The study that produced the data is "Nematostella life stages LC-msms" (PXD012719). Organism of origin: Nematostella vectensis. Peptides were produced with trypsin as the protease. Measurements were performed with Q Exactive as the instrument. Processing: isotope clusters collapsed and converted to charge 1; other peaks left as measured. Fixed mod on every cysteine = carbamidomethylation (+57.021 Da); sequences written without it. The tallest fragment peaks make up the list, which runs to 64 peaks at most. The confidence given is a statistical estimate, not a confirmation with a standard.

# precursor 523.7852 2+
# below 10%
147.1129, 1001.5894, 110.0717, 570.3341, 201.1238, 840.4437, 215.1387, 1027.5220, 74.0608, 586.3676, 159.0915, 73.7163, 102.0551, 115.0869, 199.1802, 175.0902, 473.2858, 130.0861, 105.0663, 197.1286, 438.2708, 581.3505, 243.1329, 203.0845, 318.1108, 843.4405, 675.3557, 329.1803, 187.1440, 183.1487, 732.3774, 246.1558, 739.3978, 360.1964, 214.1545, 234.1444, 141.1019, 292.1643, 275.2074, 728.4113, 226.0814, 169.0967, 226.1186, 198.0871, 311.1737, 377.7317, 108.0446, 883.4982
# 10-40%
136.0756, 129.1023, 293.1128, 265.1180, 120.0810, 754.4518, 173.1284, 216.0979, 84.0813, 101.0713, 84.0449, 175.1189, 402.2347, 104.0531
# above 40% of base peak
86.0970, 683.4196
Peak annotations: E-H2O immonium (84.0449) | L/I immonium (86.0970) | E immonium (102.0551) | Y immonium (136.0756) | int. AP-CO (141.1019) | int. AP (169.0967) | y1 (175.1189) | y2 (246.1558) | a2 (265.1180) | b2 (293.1128) | y3 (360.1964) | y7++ (377.7317) | int. PLIN (438.2708) | y4 (473.2858) | y5 (586.3676) | y6 (683.4196) | y7 (754.4518) | y8 (883.4982)
Best candidate: YEAPLINAR
Match probability: 0.99
Elemental formula: C47H75N13O14 | Monoisotopic mass: 1045.5556 Da | Bonds covered: 8 of 8 | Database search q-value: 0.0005 | Taxon: Nematostella vectensis | Precursor neutral mass: 1045.556 Da | Residues the ladder does not order: none